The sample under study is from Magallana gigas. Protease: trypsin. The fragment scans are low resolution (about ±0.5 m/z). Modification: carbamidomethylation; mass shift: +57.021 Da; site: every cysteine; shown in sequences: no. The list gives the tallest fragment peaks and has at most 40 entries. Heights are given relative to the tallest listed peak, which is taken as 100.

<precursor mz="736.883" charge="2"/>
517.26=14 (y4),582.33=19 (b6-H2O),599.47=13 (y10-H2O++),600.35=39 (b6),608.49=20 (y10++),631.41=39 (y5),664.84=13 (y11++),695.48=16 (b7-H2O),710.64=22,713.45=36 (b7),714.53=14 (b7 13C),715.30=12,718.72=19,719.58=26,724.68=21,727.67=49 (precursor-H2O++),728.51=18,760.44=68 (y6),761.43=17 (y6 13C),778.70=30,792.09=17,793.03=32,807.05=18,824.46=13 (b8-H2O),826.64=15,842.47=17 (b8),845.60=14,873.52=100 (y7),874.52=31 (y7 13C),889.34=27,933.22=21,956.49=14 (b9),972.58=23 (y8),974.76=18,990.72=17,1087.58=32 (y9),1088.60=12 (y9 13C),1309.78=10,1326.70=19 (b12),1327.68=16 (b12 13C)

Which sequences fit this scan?
GSLQDVLENEQIK
Estimated confidence: firm, 99%
Could also be: none